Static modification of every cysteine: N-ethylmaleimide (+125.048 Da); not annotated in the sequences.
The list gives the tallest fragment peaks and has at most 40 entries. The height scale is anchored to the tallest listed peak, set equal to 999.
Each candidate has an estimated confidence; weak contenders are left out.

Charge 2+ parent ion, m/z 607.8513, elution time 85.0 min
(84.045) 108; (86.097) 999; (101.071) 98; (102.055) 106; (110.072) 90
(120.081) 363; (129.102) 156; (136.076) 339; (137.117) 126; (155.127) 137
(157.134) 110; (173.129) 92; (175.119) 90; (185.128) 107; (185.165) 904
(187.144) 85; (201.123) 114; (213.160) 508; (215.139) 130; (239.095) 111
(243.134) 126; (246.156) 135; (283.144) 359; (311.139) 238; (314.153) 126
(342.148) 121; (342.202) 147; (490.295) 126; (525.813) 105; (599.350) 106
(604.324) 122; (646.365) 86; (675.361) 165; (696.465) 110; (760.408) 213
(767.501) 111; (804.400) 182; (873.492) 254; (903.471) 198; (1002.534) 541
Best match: VLELNSQYLK(+8.01)
Estimated probability: 99%
Modifications: a heavy SILAC label on K10
Molecular formula: C49[13C]6H91N11[15N]2O17
Monoisotopic mass: 1213.6798 Da
Mass error: +6.8 ppm
Intensity explained: 58%
Precursor neutral mass: 1213.688 Da
Residues whose order the peaks leave open: V1-L2, S6-L9
Peak identities:
84.05 → Imm-E-H2O
86.10 → Imm-L/I
101.07 → Imm-Q
102.06 → Imm-E
136.08 → Imm-Y
137.12 → y1-H2O
155.13 → y1
185.17 → a2
213.16 → b2
215.14 → int(LE-CO)
243.13 → int(LE)
342.20 → b3
646.37 → y5
760.41 → y6
873.49 → y7
1002.53 → y8

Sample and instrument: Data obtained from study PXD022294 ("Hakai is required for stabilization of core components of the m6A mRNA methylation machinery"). The origin of the sample is Drosophila melanogaster. Sample details: strain: S2R+; material: cells; silac mix: Hakai knockdown (heavy) vs lacZ control knockdown (light), forward. The digesting enzyme was trypsin. Run on Q Exactive Plus, fragmented with HCD.